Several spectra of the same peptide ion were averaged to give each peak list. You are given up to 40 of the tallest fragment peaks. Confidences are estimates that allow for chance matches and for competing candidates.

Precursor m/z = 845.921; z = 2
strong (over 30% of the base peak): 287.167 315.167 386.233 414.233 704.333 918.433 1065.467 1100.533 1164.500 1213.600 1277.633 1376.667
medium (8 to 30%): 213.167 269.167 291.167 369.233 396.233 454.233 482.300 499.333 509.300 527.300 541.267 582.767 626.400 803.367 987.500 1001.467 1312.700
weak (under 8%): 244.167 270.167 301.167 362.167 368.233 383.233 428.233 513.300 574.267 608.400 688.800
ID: GSGIVIVM(ox)DVYSYSGK
Reliability: 0.99
Lower-ranked matches: n/a
Theoretical neutral mass: 1689.8284 Da
Matched intensity: 82%
Protein: Peroxisomal multifunctional enzyme type 2 (Hsd17b4, P97852)
Order not shown by the fragments: G1-I4, S14-K16
Fragment ions:
1164.500  y10
1277.633  y11
1065.467  y9
1376.667  y12
1100.533  y10-CH4SO
287.167  a4
414.233  b5
1213.600  y11-CH4SO
704.333  y6
315.167  b4
918.433  y8
541.267  y5
1001.467  y9-CH4SO
527.300  b6
499.333  a6
803.367  y7
396.233  b5-H2O
291.167  y3
987.500  b10
454.233  y4
509.300  b6-H2O
582.767  y10²⁺
626.400  b7
608.400  b7-H2O
574.267  y10-NH3²⁺

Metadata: Biological source: Rattus norvegicus. Fragmentation used: CID.